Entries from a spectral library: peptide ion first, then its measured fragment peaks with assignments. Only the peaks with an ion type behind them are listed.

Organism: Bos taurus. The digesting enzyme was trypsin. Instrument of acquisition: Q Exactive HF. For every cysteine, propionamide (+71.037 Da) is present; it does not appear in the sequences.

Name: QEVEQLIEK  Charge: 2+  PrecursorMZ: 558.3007
86.097; 999 = immonium L/I | 129.102; 653 = y1-H2O | 147.113; 556 = y1 | 84.081; 472 = immonium K-NH3
549.294; 397 = precursor-H2O++ | 84.045; 276 = immonium E-H2O | 276.155; 262 = y2 | 258.144; 255 = y2-H2O
759.423; 220 = y6 | 102.055; 216 = immonium E | 130.086; 193 = y1-NH3 | 258.108; 188 = b2
389.238; 165 = y3 | 230.114; 164 = a2 | 502.320; 139 = y4 | 241.081; 117 = b2-NH3
858.484; 117 = y7 | 240.097; 113 = b2-H2O | 101.071; 111 = a1 | 630.382; 105 = y5
613.354; 104 = y5-NH3
Estimated confidence: 0.99

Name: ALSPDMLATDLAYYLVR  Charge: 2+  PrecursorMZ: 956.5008
1184.631; 999 = y10 | 1113.596; 611 = y9 | 1297.719; 415 = y11 | 344.127; 364 = PDM internal
213.087; 362 = PD internal | 1012.546; 273 = y8 | 897.519; 270 = y7 | 185.128; 233 = b2
784.437; 232 = y6 | 300.120; 217 = SPD internal | 175.119; 203 = y1 | 157.134; 176 = a2
713.400; 171 = y5 | 1428.754; 153 = y12 | 615.280; 141 = b6 | 1640.834; 137 = y14
550.333; 135 = y4 | 457.212; 122 = PDML internal | 272.162; 106 = b3 | 136.076; 99 = immonium Y
528.246; 82 = PDMLA internal | 387.271; 75 = y3 | 201.124; 68 = LS internal | 274.188; 67 = y2
185.092; 66 = SP internal | 282.109; 63 = SPD-H2O internal | 812.420; 58 = y14-H2O++ isotope | 466.232; 52 = b5-H2O
1166.616; 51 = y10-H2O | 820.918; 49 = y14++ | 1095.574; 45 = y9-H2O | 811.912; 43 = y14-H2O++
213.160; 41 = LV internal | 587.281; 38 = a6 | 728.361; 38 = b7 | 855.431; 37 = y15-H2O++
1015.470; 36 = b10 | 157.097; 36 = SP-CO internal | 254.151; 34 = b3-H2O | 360.159; 32 = DML internal
173.129; 31 = LS-CO internal
Estimated confidence: 0.99

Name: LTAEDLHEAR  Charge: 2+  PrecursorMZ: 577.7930
86.097; 999 = immonium L/I | 110.071; 442 = immonium H | 940.447; 359 = y8 | 521.250; 316 = y9++
215.139; 278 = b2 | 175.118; 235 = y1 | 869.407; 204 = y7 | 187.144; 197 = a2
88.040; 175 = immonium D | 740.356; 162 = y6 | 197.128; 160 = b2-H2O | 625.334; 152 = y5
512.253; 152 = y4 | 470.723; 143 = y8++ | 246.156; 131 = y2 | 569.272; 124 = precursor-NH3++
Estimated confidence: 0.99

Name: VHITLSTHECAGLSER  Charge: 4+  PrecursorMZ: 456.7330
391.193; 999 = y3 | 237.135; 564 = b2 | 175.119; 327 = y1 | 544.280; 196 = y5-NH3
561.303; 191 = y5 | 350.218; 189 = b3 | 504.278; 161 = y4 | 509.769; 159 = b9++
304.161; 132 = y2 | 451.264; 123 = b4 | 596.797; 122 = b10++ | 660.819; 85 = b12++
143.117; 73 = GL-CO internal | 217.082; 71 = SE internal | 196.100; 59 = y3++ | 433.254; 59 = b4-H2O
445.249; 58 = b8++ | 209.140; 56 = a2 | 632.317; 56 = b11++ | 244.128; 56 = y4-NH3++
158.092; 44 = y1-NH3 | 252.641; 43 = y4++ | 189.087; 41 = ST internal | 546.336; 40 = b5-H2O
286.148; 38 = y2-H2O | 287.134; 38 = y2-NH3 | 536.744; 37 = y9++ | 374.164; 37 = y3-NH3
651.824; 34 = b12-H2O++ | 171.113; 33 = GL internal | 564.347; 32 = b5 | 173.129; 32 = LS-CO internal
215.139; 31 = IT internal | 201.123; 28 = LS internal
Estimated confidence: 0.99

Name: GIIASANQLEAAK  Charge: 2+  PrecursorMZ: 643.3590
931.484; 999 = y9 | 1002.521; 840 = y10 | 284.197; 763 = b3 | 171.113; 647 = b2
143.118; 609 = a2 | 102.055; 454 = immonium E | 773.415; 353 = y7 | 844.450; 329 = y8
129.102; 279 = y1-H2O | 147.113; 269 = y1 | 289.187; 244 = y3 | 418.231; 204 = y4
531.316; 162 = y5 | 355.236; 141 = b4 | 218.150; 138 = y2 | 1115.599; 130 = y11
130.086; 115 = y1-NH3 | 549.301; 95 = y11-H2O++ | 101.071; 82 = immonium Q | 984.505; 81 = y10-H2O
659.370; 70 = y6 | 400.219; 67 = y4-H2O | 327.240; 62 = a4 | 457.240; 57 = y9-H2O++
756.391; 55 = y7-NH3 | 424.256; 55 = b5-H2O | 201.123; 54 = y2-NH3 | 356.193; 51 = NQL internal
273.118; 37 = SAN internal | 272.161; 36 = y3-NH3
Estimated confidence: 0.99